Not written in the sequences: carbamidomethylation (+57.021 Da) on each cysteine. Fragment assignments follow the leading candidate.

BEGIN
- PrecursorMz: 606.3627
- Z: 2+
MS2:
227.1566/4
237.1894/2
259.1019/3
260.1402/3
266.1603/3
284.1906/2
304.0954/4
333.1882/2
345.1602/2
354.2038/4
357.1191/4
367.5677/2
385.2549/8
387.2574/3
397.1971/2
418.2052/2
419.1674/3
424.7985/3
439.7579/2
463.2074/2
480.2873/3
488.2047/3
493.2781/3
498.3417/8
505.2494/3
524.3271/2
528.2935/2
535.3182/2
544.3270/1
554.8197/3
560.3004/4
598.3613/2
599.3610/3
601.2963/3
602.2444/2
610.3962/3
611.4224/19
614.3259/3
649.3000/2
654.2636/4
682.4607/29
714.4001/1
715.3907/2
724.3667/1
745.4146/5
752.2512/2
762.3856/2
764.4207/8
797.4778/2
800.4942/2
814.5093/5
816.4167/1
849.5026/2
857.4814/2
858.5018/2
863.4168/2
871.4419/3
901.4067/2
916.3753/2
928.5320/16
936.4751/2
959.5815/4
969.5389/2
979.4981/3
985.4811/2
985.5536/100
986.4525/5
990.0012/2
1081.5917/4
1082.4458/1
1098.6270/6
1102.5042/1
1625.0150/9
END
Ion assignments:
385.2549	y3
498.3417	y4
611.4224	y5
682.4607	y6
928.5320	y8
985.5536	y9
493.2781	y9 2+
1098.6270	y10
601.2963	b6
1081.5917	y10-NH3
304.0954	int(GN(+0.98)M)
Assignment: LIGN(+0.98)MALLPIR (firm, 98%)
Mods: deamidation on N4
Error: +0.1 ppm
Share of listed intensity explained: 54%
From protein: Actin-related protein 2/3 complex subunit 3 (ARPC3, O15145)
Location: 15-25
Measured neutral mass: 1210.711 Da
Order not fixed by the main ion series: N4-M5, P9-R11

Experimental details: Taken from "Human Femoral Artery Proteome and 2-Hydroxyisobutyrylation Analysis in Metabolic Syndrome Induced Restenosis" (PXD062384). The sample analysed here came from Homo sapiens. The protease here was trypsin. Tandem mass spectra were obtained on timsTOF Pro. Fragments with a clear isotope pattern were recalculated as singly charged ions.